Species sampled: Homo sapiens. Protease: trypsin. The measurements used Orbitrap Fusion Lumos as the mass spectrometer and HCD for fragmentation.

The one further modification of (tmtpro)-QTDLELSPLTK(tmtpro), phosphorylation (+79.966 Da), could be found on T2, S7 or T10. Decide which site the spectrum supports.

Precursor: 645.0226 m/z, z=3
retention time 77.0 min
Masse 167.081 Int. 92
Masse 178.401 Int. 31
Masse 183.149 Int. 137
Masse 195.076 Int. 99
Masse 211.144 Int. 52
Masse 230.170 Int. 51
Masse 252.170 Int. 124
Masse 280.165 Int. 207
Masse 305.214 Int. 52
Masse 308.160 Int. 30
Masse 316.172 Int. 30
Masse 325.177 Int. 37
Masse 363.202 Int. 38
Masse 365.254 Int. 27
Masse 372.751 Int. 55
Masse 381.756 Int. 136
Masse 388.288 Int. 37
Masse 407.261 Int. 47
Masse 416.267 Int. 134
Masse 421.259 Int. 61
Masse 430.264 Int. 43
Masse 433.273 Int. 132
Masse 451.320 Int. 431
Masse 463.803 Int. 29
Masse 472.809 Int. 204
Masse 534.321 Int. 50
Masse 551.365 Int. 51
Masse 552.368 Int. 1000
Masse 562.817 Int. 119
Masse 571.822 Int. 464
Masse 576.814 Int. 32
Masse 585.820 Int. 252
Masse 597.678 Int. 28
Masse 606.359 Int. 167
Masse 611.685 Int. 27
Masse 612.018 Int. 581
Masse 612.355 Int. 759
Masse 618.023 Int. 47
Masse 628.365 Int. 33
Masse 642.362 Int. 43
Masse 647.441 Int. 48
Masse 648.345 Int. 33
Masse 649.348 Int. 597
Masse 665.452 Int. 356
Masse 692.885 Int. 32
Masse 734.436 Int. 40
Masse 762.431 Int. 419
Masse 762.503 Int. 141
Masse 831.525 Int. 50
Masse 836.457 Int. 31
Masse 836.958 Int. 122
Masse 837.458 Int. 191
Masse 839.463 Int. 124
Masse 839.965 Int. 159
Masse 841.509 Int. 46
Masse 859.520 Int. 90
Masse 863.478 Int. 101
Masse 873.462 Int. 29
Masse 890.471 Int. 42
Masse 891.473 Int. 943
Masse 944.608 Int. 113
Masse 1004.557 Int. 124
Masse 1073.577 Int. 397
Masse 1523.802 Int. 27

With the modification on S7 there is a fit to y2 at 552.368, y3 at 665.452 and y4 at 762.503; with it on T10 there is not. Supporting ion data: b3 at 649.348, b4 at 762.431 and b5 at 891.473. Fit: S7, not T2. The modification sits at S7, so the peptide is (tmtpro)-QTDLELS(ph)PLTK(tmtpro).

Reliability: confident
Fragment matches: 451.320 = y1; 552.368 = y2; 665.452 = y3; 762.503 = y4; 381.756 = y4 2+; 433.273 = b1; 534.321 = b2; 649.348 = b3; 762.431 = b4; 891.473 = b5; 1004.557 = b6; 647.441 = y3-H2O; 372.751 = y4-H2O 2+; 831.525 = y5-H3PO4; 416.267 = y5-H3PO4 2+; 944.608 = y6-H3PO4; 472.809 = y6-H3PO4 2+; 873.462 = b5-H2O; 1073.577 = b7-H3PO4; 734.436 = a4; 863.478 = a5; 183.149 = internal-PL-CO; 211.144 = internal-PL; 305.214 = whole tag